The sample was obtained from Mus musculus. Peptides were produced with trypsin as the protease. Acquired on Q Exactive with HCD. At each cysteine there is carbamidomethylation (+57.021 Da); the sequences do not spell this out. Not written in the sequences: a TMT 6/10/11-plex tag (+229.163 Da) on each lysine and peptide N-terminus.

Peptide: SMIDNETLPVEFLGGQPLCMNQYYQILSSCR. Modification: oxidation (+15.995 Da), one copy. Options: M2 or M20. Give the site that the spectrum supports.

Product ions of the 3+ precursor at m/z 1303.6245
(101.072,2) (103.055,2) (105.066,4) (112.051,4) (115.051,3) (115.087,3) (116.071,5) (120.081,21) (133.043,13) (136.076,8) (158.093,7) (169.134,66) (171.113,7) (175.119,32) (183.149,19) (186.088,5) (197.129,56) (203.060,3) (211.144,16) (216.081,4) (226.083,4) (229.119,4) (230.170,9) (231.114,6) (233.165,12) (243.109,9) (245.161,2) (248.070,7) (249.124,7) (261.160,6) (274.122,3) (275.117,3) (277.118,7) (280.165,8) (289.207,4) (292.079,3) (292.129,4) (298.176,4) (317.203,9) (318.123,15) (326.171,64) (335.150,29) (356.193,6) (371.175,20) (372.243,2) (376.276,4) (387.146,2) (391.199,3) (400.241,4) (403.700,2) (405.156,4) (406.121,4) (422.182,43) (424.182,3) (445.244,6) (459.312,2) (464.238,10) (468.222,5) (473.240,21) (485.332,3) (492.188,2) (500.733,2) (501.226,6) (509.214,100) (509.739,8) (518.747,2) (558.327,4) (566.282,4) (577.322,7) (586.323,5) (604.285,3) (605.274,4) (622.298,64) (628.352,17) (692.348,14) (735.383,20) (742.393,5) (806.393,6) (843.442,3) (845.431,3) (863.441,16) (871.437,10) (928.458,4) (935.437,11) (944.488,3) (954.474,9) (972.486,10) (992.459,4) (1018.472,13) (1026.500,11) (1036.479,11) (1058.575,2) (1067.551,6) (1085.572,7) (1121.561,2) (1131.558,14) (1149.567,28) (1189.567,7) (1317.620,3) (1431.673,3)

The assignment to M2 agrees with b4 at 692.348, b7 at 1036.479 and b8 at 1149.567, while the assignment to M20 does not. The modification is assigned to M2: SM(ox)IDNETLPVEFLGGQPLCMNQYYQILSSCR.

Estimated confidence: secure, 99%
Interpreted peaks: 175.119 -> y1; 335.150 -> y2; 422.182 -> y3; 509.214 -> y4; 622.298 -> y5; 735.383 -> y6; 863.441 -> y7; 1026.500 -> y8; 1189.567 -> y9; 1317.620 -> y10; 1431.673 -> y11; 317.203 -> b1; 464.238 -> b2; 577.322 -> b3; 692.348 -> b4; 806.393 -> b5; 935.437 -> b6; 1036.479 -> b7; 1149.567 -> b8; 158.093 -> y1-NH3; 318.123 -> y2-NH3; 405.156 -> y3-NH3; 492.188 -> y4-NH3; 604.285 -> y5-H2O; 605.274 -> y5-NH3; 845.431 -> y7-H2O; 400.241 -> b2-CH4SO; 628.352 -> b4-CH4SO; 742.393 -> b5-CH4SO; 871.437 -> b6-CH4SO; 972.486 -> b7-CH4SO; 1018.472 -> b7-H2O; 1085.572 -> b8-CH4SO; 1131.558 -> b8-H2O; 289.207 -> a1; 115.051 -> int. GG; 169.134 -> int. PV-CO; 171.113 -> int. LG; 183.149 -> int. LP-CO; 186.088 -> int. GQ; 197.129 -> int. PV; 211.144 -> int. LP; 229.119 -> int. ID; 233.165 -> int. FL-CO; 243.109 -> int. NQ; 248.070 -> int. SC; 249.124 -> int. EF-CO; 261.160 -> int. FL; 274.122 -> int. LC; 277.118 -> int. EF; 292.079 -> int. CM; 292.129 -> int. QY; 326.171 -> int. PVE; 356.193 -> int. LGGQ; 371.175 -> int. PLC; 406.121 -> int. CMN; 473.240 -> int. PVEF; 586.323 -> int. PVEFL; 101.072 -> Imm-Q; 120.081 -> Imm-F; 133.043 -> Imm-C(cam); 136.076 -> Imm-Y; 230.170 -> tag ion